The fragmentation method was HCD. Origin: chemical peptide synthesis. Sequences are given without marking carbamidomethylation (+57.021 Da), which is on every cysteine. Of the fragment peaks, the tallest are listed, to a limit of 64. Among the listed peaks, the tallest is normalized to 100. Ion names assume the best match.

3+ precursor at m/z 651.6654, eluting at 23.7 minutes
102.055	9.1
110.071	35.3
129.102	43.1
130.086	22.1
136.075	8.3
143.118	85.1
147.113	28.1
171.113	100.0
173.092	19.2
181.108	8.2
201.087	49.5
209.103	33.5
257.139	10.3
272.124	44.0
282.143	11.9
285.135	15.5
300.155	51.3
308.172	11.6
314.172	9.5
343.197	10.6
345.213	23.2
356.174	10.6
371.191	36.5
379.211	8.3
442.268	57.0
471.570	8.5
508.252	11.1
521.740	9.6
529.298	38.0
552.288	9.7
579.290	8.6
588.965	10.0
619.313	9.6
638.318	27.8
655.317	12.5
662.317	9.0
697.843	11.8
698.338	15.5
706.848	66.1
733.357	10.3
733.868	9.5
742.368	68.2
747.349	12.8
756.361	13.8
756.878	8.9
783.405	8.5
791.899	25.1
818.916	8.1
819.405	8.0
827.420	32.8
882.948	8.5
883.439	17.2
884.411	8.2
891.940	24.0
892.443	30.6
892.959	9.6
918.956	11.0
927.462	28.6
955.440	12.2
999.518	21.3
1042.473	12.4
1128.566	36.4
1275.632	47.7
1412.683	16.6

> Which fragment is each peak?
mz,ion
147.113,y1 +K
345.213,y3 +PT
442.268,y4 +P
529.298,y5 +S
999.518,y9
1128.566,y10 +E
1275.632,y11 +F
638.318,y11^2
1412.683,y12 +H
706.848,y12^2
742.368,y13^2 +A
791.899,y14^2 +V
827.420,y15^2 +A
891.940,y16^2 +E
927.462,y17^2 +A
171.113,b2 +VA
300.155,b3 +E
371.191,b4 +A
756.361,b14^2
129.102,y1-H2O
130.086,y1-NH3
783.405,y7-NH3
697.843,y12-H2O^2
698.338,y12-NH3^2
733.357,y13-H2O^2
818.916,y15-NH3^2
918.956,y17-NH3^2
282.143,b3-H2O
143.118,a2
343.197,a4
173.092,int(AE-CO)
181.108,int(AH-CO)
201.087,int(AE)
209.103,int(AH)
257.139,int(HF-CO)
272.124,int(AEA)
285.135,int(HF)
308.172,int(VAH)
356.174,int(AHF)
379.211,int(AVAH)
102.055,imm(E)
110.071,imm(H)
892.443,y16^2 13C

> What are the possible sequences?
VAEAVAHFEAQRDSPPTK
P(correct): 99%
Runners-up: nothing close

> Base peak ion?
Ion b2 is the peak at m/z 171.113: the first 2 residues (VA), charge 1+.

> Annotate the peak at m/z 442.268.
m/z 442.268 is y4: the last 4 residues (PPTK), charge 1+.

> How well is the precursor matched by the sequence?
The deviation from the calculated m/z of 651.6657 is -0.4 ppm.